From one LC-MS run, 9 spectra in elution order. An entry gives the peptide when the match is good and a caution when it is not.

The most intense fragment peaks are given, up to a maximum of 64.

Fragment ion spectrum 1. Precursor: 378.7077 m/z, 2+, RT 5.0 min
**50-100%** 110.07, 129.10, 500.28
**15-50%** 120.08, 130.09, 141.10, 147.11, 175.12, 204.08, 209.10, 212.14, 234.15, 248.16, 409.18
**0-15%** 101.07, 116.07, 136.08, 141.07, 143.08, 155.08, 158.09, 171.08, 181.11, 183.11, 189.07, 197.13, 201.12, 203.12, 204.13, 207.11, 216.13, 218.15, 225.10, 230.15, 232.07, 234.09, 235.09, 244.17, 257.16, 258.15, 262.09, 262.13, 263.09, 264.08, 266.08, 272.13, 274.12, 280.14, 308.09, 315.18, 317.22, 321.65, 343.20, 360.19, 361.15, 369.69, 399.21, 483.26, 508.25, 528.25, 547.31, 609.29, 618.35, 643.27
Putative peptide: HAAEVTK with an M+1 precursor
Certainty: firm
Peak identities: 147.11 = y1, 248.16 = y2, 547.31 = y5, 618.35 = y6, 209.10 = b2, 280.14 = b3, 409.18 = b4, 508.25 = b5, 609.29 = b6, 129.10 = y1-18, 130.09 = y1-17, 230.15 = y2-18, 262.13 = b3-18, 181.11 = a2, 369.69 = precursor-17^2+, 272.13 = internal AAE, 110.07 = H immonium

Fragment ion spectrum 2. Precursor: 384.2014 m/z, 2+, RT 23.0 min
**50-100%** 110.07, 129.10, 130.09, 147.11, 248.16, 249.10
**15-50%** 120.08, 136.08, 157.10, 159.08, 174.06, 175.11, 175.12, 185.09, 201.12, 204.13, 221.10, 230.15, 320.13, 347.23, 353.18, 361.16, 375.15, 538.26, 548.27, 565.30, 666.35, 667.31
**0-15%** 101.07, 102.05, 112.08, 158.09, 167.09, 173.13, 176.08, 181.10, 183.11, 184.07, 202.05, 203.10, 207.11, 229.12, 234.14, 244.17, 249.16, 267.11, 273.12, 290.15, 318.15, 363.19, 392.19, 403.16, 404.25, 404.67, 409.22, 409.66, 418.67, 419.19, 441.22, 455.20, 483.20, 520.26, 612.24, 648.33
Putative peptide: no reliable match

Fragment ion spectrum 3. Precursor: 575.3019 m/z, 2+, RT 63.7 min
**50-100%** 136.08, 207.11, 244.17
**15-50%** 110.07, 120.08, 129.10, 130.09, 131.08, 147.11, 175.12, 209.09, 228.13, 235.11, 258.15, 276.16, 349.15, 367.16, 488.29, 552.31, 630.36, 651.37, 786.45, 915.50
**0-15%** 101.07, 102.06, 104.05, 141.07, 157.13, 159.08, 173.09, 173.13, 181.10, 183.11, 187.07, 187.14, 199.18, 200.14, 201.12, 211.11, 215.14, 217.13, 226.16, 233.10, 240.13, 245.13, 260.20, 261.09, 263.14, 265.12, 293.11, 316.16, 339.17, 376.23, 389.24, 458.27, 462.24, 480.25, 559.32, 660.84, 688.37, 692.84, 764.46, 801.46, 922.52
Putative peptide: AYQ[+0.9840]GVAAPFPK
Certainty: firm
Peak identities: 147.11 = y1, 244.17 = y2, 488.29 = y4, 559.32 = y5, 630.36 = y6, 786.45 = y8, 915.50 = y9, 235.11 = b2, 129.10 = y1-18, 130.09 = y1-17, 226.16 = y2-18, 207.11 = a2, 159.08 = internal Q[+0.9840]G-28, 187.07 = internal Q[+0.9840]G, 217.13 = internal PF-28, 228.13 = internal GVA, 240.13 = internal AAP, 245.13 = internal PF, 265.12 = internal YQ[+0.9840]-28, 293.11 = internal YQ[+0.9840], 120.08 = F immonium, 136.08 = Y immonium

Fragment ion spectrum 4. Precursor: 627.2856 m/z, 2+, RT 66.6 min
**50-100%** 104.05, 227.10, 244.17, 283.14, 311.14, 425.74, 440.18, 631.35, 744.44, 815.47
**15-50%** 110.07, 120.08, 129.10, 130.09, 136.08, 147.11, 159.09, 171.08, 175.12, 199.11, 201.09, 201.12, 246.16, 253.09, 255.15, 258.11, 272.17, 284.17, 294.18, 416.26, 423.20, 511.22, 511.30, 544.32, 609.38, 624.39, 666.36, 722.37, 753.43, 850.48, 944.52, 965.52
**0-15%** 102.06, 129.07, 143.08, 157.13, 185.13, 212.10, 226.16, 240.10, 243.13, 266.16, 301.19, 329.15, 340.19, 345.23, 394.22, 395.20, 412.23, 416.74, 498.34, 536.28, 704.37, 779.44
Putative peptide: C[+39.9949]EMPELVQHK
Certainty: fair
Peak identities: 147.11 = y1, 284.17 = y2, 412.23 = y3, 511.30 = y4, 624.39 = y5, 753.43 = y6, 850.48 = y7, 425.74 = y7^2+, 129.10 = y1-18, 130.09 = y1-17, 266.16 = y2-18, 394.22 = y3-18, 395.20 = y3-17, 416.74 = y7-18^2+, 340.19 = internal PEL, 102.06 = E immonium, 104.05 = M immonium, 110.07 = H immonium

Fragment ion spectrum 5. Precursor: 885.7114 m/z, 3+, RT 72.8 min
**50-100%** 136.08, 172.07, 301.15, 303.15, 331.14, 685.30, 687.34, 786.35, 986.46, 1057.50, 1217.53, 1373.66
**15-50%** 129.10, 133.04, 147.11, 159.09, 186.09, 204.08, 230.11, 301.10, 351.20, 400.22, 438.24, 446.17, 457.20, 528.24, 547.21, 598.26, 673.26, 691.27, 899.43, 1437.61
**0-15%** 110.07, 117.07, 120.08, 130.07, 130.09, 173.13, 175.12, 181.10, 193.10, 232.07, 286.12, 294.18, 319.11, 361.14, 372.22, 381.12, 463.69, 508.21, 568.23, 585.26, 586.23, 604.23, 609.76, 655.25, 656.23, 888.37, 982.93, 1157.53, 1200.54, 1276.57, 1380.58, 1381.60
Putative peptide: [+57.0215]-SWDTGSPSSANAGYC[+57.0215]ASLTSC[+57.0215]SGFK
Certainty: fair
Peak identities: 147.11 = y1, 294.18 = y2, 351.20 = y3, 438.24 = y4, 598.26 = y5, 685.30 = y6, 786.35 = y7, 899.43 = y8, 986.46 = y9, 1057.50 = y10, 1217.53 = y11, 1380.58 = y12, 1437.61 = y13, 982.93 = y19^2+, 331.14 = b2, 446.17 = b3, 547.21 = b4, 604.23 = b5, 691.27 = b6, 129.10 = y1-18, 130.09 = y1-17, 586.23 = b5-18, 673.26 = b6-18, 117.07 = a1, 303.15 = a2, 186.09 = internal AN, 232.07 = internal C[+57.0215]A, 301.10 = internal C[+57.0215]AS-18, 319.11 = internal C[+57.0215]AS, 381.12 = internal GYC[+57.0215], 457.20 = internal PSSAN, 528.24 = internal PSSANA, 120.08 = F immonium, 133.04 = C(cam) immonium, 136.08 = Y immonium, 159.09 = W immonium

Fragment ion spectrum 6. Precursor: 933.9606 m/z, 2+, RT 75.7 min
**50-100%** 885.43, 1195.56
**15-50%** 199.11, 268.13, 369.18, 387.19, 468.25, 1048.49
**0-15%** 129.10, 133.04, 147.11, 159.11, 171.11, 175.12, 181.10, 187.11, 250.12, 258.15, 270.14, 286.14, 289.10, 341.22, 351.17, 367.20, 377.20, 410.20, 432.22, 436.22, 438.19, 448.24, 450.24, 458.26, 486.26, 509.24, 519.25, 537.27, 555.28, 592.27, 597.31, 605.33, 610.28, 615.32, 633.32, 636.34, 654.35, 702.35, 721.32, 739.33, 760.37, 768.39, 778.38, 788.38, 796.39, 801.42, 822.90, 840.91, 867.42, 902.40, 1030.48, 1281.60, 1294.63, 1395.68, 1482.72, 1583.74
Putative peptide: unknown

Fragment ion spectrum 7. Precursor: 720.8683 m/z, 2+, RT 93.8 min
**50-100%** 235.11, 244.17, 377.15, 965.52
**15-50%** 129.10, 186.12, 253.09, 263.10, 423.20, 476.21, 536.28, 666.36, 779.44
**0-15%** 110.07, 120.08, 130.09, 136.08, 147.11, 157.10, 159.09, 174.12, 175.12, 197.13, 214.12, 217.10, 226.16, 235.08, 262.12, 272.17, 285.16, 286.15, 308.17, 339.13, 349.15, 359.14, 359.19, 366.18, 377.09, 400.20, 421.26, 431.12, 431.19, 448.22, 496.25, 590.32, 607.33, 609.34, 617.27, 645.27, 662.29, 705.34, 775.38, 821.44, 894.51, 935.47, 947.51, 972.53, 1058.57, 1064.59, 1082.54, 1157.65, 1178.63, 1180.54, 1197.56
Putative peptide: DFNVWIGLHDPK
Certainty: firm
Peak identities: 147.11 = y1, 244.17 = y2, 359.19 = y3, 496.25 = y4, 609.34 = y5, 666.36 = y6, 779.44 = y7, 965.52 = y8, 1064.59 = y9, 1178.63 = y10, 263.10 = b2, 377.15 = b3, 476.21 = b4, 662.29 = b5, 775.38 = b6, 1082.54 = b9, 1197.56 = b10, 129.10 = y1-18, 130.09 = y1-17, 226.16 = y2-18, 947.51 = y8-18, 359.14 = b3-18, 645.27 = b5-17, 1180.54 = b10-17, 235.11 = a2, 349.15 = a3, 448.22 = a4, 186.12 = internal NV-28, 214.12 = internal NV, 253.09 = internal HD, 262.12 = internal FN, 286.15 = internal VW, 308.17 = internal GLH, 366.18 = internal LHD, 400.20 = internal NVW, 421.26 = internal IGLH, 423.20 = internal GLHD, 110.07 = H immonium, 120.08 = F immonium, 159.09 = W immonium

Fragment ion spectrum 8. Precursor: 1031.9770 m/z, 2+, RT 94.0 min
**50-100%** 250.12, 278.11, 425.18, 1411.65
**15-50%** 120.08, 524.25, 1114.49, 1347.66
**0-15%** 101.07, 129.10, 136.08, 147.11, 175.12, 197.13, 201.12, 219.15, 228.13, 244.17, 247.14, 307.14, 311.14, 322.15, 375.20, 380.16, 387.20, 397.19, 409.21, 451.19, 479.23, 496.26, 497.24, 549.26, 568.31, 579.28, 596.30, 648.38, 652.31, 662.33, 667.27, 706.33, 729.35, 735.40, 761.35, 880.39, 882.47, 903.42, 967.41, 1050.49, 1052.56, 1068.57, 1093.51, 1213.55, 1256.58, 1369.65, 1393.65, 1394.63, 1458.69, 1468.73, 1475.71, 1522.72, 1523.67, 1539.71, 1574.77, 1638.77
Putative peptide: [+57.0215]-GYFVQPTVFSNVTDEM[+15.9949]R
Certainty: fair
Peak identities: 175.12 = y1, 322.15 = y2, 451.19 = y3, 667.27 = y5, 880.39 = y7, 967.41 = y8, 1114.49 = y9, 1213.55 = y10, 1411.65 = y12, 706.33 = y12^2+, 1539.71 = y13, 1638.77 = y14, 278.11 = b2, 425.18 = b3, 524.25 = b4, 652.31 = b5, 387.20 = y3-64, 903.42 = y8-64, 1050.49 = y9-64, 1347.66 = y12-64, 1393.65 = y12-18, 1394.63 = y12-17, 1475.71 = y13-64, 761.35 = y13-18^2+, 250.12 = a2, 397.19 = a3, 496.26 = a4, 201.12 = internal TV, 219.15 = internal FV-28, 228.13 = internal VQ, 247.14 = internal FV, 311.14 = internal YF, 375.20 = internal FVQ, 101.07 = Q immonium, 120.08 = F immonium, 136.08 = Y immonium

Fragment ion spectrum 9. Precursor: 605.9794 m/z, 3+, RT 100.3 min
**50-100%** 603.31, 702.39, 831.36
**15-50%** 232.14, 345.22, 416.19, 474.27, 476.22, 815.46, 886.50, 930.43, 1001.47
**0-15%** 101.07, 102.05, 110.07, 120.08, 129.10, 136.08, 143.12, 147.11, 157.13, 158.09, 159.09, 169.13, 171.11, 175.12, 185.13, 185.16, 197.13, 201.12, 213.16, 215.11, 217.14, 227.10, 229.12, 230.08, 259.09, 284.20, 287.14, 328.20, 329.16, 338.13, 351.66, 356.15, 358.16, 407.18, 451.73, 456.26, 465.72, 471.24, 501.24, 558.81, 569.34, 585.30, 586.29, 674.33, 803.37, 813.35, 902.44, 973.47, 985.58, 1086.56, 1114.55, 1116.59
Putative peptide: [+57.0215]-RDFPEEVAIVEELGR
Certainty: fair
Peak identities: 175.12 = y1, 232.14 = y2, 345.22 = y3, 474.27 = y4, 603.31 = y5, 815.46 = y7, 886.50 = y8, 329.16 = b2, 476.22 = b3, 287.14 = b4^2+, 831.36 = b6, 416.19 = b6^2+, 930.43 = b7, 465.72 = b7^2+, 1001.47 = b8, 501.24 = b8^2+, 1114.55 = b9, 158.09 = y1-17, 215.11 = y2-17, 328.20 = y3-17, 456.26 = y4-18, 585.30 = y5-18, 813.35 = b6-18, 407.18 = b6-18^2+, 803.37 = a6, 902.44 = a7, 973.47 = a8, 1086.56 = a9, 143.12 = internal VA-28, 157.13 = internal AI-28, 171.11 = internal VA, 185.13 = internal AI, 185.16 = internal IV-28, 201.12 = internal EV-28, 213.16 = internal IV, 227.10 = internal PE, 229.12 = internal EV, 259.09 = internal EE, 284.20 = internal VAI, 338.13 = internal PEE-18, 356.15 = internal PEE, 358.16 = internal EEV, 471.24 = internal IVEE, 102.05 = E immonium, 120.08 = F immonium

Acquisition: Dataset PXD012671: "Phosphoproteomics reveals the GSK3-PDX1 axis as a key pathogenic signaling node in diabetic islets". The study's record names Homo sapiens and Mus musculus. SDC lysis, single-step reduction/alkylation, tryptic digestion (iST); phosphopeptides enriched with TiO2 (EasyPhos); single-run LC-MS/MS without prefractionation on Q Exactive. Protein digestion was performed with trypsin. Precursors were fragmented using HCD; instrument: Q Exactive.